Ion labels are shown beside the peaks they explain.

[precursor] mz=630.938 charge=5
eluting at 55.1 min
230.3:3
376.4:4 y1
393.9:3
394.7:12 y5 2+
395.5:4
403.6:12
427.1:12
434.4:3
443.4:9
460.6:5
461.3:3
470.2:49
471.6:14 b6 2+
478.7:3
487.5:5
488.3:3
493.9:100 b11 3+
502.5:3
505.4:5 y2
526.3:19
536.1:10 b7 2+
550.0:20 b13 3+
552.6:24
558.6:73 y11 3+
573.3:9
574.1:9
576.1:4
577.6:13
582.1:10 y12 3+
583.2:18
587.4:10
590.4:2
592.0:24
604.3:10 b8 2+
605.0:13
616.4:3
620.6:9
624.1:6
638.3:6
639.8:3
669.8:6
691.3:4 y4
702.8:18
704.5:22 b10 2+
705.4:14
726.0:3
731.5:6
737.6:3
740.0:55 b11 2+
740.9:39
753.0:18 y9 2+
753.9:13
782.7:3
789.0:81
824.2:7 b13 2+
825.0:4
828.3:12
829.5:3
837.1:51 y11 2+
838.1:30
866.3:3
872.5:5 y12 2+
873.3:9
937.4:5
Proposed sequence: [+229.1629]-RETPVEEHAEAPATEEK[+229.1629]PGEEK[+229.1629] [confident, 99%]
Mods: a TMT 6/10/11-plex tag on the N-terminus, a TMT 6/10/11-plex tag on K17 and a TMT 6/10/11-plex tag on K22
Cleavages seen: 10 of 21
Species: Paratrimastix pyriformis
Measured neutral mass: 3149.654 Da
Cleavage: one end was not made by the enzyme

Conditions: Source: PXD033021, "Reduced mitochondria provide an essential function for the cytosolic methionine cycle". The biological material was derived from Paratrimastix pyriformis. Sample details: material: cells; tmt channels: differential centrifugation subcellular fractions (LOPIT). The sample was digested using trypsin. Acquired on Orbitrap Fusion with CID. Fragments were measured at unit resolution, so match them within 0.5 m/z.